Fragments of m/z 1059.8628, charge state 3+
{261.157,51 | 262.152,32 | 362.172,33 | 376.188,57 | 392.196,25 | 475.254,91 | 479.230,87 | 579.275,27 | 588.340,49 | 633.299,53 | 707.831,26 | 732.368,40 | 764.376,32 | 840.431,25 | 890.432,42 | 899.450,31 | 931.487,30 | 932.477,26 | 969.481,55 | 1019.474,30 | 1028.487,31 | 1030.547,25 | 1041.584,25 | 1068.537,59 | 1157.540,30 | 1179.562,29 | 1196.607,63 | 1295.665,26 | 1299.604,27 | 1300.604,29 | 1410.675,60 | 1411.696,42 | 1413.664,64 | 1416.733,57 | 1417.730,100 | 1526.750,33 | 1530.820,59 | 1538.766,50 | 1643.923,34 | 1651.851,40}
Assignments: 261.157 y2; 392.196 y3; 479.230 y4; 579.275 b10²⁺; 840.431 y7; 899.450 b8; 931.487 y16-NH3²⁺; 969.481 y8; 1028.487 b9; 1068.537 y9; 1157.540 b10; 1179.562 y10-NH3; 1196.607 y10; 1295.665 y11; 1299.604 b12; 1300.604 b12 M+1; 1410.675 y12; 1413.664 b13; 1526.750 b14; 1538.766 y13; 1651.851 y14
Best match: IKEEDGNIEEAANILQDVQVETFISMNK, 99%
Modified residues: none
Theoretical neutral mass: 3176.5547 Da
Error: +3.7 ppm
Intensity explained: 51%
Bond coverage: 16 of 27
Measured neutral mass: 3176.567 Da
Another precursor seems to contribute: IDFVLIGSEIVTDNGGIINK, charge 2, m/z 1059.08; its peaks: 376.188 b3; 475.254 b4; 588.340 b5; 1416.733 y14

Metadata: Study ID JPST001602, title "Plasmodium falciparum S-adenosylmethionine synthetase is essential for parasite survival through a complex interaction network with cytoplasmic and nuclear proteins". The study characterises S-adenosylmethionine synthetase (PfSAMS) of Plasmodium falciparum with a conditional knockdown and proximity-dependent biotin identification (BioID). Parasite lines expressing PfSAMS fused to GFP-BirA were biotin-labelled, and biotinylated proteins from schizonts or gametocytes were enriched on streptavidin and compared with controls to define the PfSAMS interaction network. Sample conditions: organism: Plasmodium falciparum; strain: NF54; extract: streptavidin pull-down of biotinylated proteins; method: nanoLC-MS/MS Orbitrap Exploris 480 DDA positive mode. Peptides were produced with trypsin as the protease. Precursors were fragmented using HCD.